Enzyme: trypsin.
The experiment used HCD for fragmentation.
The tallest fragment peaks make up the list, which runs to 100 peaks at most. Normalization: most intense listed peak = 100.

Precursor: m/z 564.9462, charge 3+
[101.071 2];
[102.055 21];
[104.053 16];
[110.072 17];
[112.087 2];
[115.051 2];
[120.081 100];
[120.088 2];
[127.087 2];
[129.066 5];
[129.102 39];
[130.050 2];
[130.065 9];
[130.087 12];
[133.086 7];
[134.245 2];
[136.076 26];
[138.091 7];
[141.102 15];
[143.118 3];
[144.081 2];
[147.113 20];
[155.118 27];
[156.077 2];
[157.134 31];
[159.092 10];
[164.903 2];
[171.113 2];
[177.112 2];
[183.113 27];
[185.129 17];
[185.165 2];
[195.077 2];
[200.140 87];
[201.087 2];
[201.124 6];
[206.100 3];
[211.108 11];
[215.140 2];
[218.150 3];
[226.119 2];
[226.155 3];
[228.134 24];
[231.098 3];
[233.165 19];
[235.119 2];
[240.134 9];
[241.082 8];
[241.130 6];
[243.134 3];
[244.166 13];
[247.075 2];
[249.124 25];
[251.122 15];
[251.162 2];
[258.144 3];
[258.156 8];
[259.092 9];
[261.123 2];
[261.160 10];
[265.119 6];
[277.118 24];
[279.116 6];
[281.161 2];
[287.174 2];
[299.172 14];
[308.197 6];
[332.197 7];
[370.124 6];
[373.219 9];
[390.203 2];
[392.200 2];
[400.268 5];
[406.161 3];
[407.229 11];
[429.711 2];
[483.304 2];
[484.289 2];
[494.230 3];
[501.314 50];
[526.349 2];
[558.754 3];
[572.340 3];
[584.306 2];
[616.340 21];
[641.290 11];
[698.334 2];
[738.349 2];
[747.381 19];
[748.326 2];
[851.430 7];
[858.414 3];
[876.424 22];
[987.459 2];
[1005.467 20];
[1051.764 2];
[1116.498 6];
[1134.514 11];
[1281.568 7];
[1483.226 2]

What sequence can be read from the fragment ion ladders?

The precursor has m/z 564.9462 and charge 3+, which gives a neutral mass of 1691.817 Da.

y series | from C-terminus | start H2O + H+ (19.018):
y1 147.113: +128.095 = K
y2 244.166: +97.053 = P
y3 400.268: +156.102 = R
y4 501.314: +101.046 = T
y5 616.340: +115.026 = D
y6 747.381: +131.041 = M
y7 876.424: +129.043 = E
y8 1005.467: +129.043 = E
y9 1134.514: +129.047 = E
y10 1281.568: +147.054 = F
Remaining mass between the last y ion and MH+: 411.26 = unidentified residues

b series, read from the N-terminus, beginning at a proton (1.007):
b2 228.134: +227.127 = a gap that fits A + R, or L/I + N, or Q + V (order open)
b3 299.172: +71.038 = A

Between the cleavages of b 299.172 and y 1281.568, by the precursor mass: 113.09 = L/I

Partial sequence: [227.127]ALFEEEMDTRPK. Mass does not tell L from I, so L stands for either.

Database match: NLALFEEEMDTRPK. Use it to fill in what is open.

- NL: calculated 227.127, observed 227.127
Its calculated mass is 1691.819 Da, and the precursor gives 1691.817.

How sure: secure
Labelled peaks: 102.055 imm E; 104.053 imm M; 112.087 imm R-NH3; 120.081 imm F; 129.102 y1-H2O; 130.087 y1-NH3; 147.113 y1; 157.134 LA-CO internal; 185.129 LA internal; 200.140 a2; 211.108 b2-NH3; 226.155 y2-H2O; 228.134 b2; 231.098 EE-CO internal; 233.165 LF-CO internal; 241.082 EE-H2O internal; 244.166 y2; 247.075 MD internal; 249.124 FE-CO internal; 251.162 y4 2+; 258.156 TR internal; 259.092 EE internal; 261.160 LF internal; 277.118 FE internal; 281.161 b3-H2O; 299.172 b3; 332.197 ALF internal; 390.203 LFE internal; 400.268 y3; 406.161 FEE internal; 429.711 y7-H2O 2+; 483.304 y4-H2O; 484.289 y4-NH3; 494.230 y8-H2O 2+; 501.314 y4; 558.754 y9-H2O 2+; 616.340 y5; 641.290 y10 2+; 747.381 y6; 858.414 y7-H2O; 876.424 y7; 987.459 y8-H2O; 1005.467 y8; 1116.498 y9-H2O; 1134.514 y9; 1281.568 y10